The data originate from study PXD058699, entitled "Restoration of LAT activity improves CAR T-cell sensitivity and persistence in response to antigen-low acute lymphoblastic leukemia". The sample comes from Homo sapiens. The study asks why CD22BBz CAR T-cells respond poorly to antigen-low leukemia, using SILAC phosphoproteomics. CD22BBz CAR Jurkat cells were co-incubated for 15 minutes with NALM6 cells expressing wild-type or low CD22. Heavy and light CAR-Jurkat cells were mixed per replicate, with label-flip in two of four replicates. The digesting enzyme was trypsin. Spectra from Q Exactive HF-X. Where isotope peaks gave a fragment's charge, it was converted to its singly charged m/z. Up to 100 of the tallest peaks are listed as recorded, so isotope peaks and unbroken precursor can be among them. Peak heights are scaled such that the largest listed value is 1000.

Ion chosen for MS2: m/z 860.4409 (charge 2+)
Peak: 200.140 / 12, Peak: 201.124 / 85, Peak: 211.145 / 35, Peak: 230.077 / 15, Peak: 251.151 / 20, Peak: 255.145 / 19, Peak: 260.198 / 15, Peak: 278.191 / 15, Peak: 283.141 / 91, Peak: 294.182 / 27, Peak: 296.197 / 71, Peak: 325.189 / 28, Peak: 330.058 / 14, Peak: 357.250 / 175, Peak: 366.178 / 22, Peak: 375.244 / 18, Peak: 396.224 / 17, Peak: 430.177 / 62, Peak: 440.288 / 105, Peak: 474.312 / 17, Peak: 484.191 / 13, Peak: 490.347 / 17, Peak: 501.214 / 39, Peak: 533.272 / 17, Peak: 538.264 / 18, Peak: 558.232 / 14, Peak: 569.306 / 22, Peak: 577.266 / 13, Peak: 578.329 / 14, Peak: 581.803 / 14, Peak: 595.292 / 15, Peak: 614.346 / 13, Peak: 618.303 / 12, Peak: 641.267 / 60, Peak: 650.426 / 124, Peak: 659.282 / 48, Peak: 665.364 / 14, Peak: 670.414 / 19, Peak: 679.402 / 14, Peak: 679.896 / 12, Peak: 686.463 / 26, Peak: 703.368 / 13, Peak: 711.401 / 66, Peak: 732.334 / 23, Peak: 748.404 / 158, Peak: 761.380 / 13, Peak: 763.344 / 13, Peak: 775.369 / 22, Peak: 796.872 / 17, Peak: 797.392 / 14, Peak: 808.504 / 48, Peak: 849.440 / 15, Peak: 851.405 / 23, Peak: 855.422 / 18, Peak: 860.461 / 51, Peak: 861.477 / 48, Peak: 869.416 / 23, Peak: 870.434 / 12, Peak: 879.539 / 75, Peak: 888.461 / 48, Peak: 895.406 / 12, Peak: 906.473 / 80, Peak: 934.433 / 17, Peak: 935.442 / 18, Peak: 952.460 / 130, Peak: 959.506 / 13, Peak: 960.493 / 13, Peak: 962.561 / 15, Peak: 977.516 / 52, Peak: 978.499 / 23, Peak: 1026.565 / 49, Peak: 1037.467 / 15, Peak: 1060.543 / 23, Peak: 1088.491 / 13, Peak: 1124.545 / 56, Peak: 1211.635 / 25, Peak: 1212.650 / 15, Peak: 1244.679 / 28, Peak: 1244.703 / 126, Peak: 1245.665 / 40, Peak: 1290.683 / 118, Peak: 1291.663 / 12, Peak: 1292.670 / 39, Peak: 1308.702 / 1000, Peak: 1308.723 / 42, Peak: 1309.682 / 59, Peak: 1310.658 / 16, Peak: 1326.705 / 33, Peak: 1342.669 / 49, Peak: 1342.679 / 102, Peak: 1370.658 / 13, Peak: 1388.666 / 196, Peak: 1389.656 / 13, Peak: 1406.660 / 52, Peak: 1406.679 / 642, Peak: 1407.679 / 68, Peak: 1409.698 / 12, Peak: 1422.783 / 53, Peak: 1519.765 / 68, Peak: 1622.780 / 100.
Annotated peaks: 260.20: y2, 357.25: y3, 538.26: y4, 748.40: y6, 906.47: y8, 977.52: y9, 1124.55: y10, 1406.68: y13, 1519.77: y14, 201.12: b2, 440.29: y4-H3PO4, 650.43: y6-H3PO4, 888.46: y8-H2O, 879.54: y9-H3PO4, 959.51: y9-H2O, 1026.57: y10-H3PO4, 1060.54: y10-CH4SO, 1308.70: y13-H3PO4, 1342.68: y13-CH4SO, 1388.67: y13-H2O, 711.40: y14-H3PO4²⁺, 296.20: b3-H2O, 578.33: b6-H2O, 797.39: b8-NH3, 211.15: internal-LP, 283.14: internal-PGQ, 396.22: internal-LPGQ, 430.18: internal-PGQM(ox), 501.21: internal-PGQM(ox)A, 558.23: internal-PGQM(ox)AG, 1407.68: y13 M+1
Peptide candidates: {"ISLPGQM(ox)AGTPIT(ph)PLK": "99%"}
Elemental formula: C73H127N18O25PS | Error: -0.3 ppm | Bond coverage: 9 of 15 | Organism: Homo sapiens | Neutral mass: 1718.867 Da | Stretches of unproven order: I1-S2, P4-Q6, G9-T10, P11-I12, L15-K16